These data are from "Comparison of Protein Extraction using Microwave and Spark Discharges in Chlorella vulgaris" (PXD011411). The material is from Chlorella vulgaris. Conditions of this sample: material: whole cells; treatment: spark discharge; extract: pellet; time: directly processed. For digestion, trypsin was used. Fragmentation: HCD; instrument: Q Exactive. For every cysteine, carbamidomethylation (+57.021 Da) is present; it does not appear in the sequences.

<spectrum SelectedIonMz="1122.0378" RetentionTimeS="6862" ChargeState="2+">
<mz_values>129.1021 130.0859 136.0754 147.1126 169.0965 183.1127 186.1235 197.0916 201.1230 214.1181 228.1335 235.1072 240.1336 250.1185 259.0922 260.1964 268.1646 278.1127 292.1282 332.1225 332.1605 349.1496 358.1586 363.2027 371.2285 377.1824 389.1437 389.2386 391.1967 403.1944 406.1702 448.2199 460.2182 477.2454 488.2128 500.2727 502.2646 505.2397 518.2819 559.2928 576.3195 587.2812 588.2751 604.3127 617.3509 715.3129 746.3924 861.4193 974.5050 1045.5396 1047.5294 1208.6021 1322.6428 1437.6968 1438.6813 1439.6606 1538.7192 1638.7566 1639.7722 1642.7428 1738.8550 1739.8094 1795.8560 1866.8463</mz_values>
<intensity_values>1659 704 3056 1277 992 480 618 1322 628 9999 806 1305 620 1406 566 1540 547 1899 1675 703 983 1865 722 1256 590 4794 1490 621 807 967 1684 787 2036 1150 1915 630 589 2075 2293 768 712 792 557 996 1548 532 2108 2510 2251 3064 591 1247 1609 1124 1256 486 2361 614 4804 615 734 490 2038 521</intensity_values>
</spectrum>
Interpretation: VNYAGVTTN(deam)NYALDEVEELK, highly likely
Modifications: deamidation on N9
Elemental formula: C98H151N23O37
Bond coverage: 17 of 19
Protein: Photosystem I reaction center subunit IV (D9Q98_003953, A0A9D4TRA9)
Residues whose order the peaks leave open: V1-N2, T8-N9
Marked peaks: 129.1021: y1-H2O, 130.0859: y1-NH3, 136.0754: imm Y, 147.1126: y1, 183.1127: internal VT-H2O, 186.1235: a2, 197.0916: b2-NH3, 201.1230: internal VT, 214.1181: b2, 228.1335: internal AGV, 235.1072: internal YA, 250.1185: internal NY-CO, 259.0922: internal EE, 260.1964: y2, 278.1127: internal NY, 292.1282: internal YAG, 349.1496: internal NYA, 358.1586: internal LDE, 371.2285: y3-H2O, 377.1824: b3, 389.2386: y3, 391.1967: internal YAGV, 406.1702: internal NYAG, 448.2199: b4, 477.2454: a5, 488.2128: b5-NH3, 500.2727: y4-H2O, 505.2397: b5, 518.2819: y4, 587.2812: b6-NH3, 604.3127: b6, 617.3509: y5, 746.3924: y6, 861.4193: y7, 974.5050: y8, 1045.5396: y9, 1208.6021: y10, 1322.6428: y11, 1538.7192: y13, 1639.7722: y14, 1795.8560: y16